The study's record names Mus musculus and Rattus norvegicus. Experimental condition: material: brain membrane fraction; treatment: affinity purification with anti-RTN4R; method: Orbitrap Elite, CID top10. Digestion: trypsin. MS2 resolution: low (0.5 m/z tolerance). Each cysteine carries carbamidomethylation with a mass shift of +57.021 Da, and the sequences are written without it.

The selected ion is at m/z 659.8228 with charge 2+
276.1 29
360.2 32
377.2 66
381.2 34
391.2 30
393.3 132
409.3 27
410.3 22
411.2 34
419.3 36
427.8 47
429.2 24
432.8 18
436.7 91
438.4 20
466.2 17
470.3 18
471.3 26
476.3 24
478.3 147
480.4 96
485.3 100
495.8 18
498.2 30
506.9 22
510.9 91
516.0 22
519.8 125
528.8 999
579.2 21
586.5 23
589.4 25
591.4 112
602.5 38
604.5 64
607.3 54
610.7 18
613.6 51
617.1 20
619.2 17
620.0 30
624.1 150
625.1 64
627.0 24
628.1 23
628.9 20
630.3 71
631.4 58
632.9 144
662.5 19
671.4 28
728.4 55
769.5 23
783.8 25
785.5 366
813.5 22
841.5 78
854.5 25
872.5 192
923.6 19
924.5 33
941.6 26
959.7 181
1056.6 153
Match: (+27.99)-SFPSSHGLTTTR (0.85)
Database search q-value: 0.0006 | Residues the ladder does not order: T11-R12
Fragment ions: 276.1 -> y2, 377.2 -> y3, 393.3 -> y7 2+, 419.3 -> a4, 429.2 -> b4-H2O, 436.7 -> y8 2+, 478.3 -> y4, 480.4 -> y9 2+, 519.8 -> y10-H2O 2+, 528.8 -> y10 2+, 591.4 -> y5, 602.5 -> y11 2+, 671.4 -> b6, 728.4 -> b7, 785.5 -> y7, 841.5 -> b8, 854.5 -> y8-H2O, 872.5 -> y8, 924.5 -> b9-H2O, 941.6 -> y9-H2O, 959.7 -> y9, 1056.6 -> y10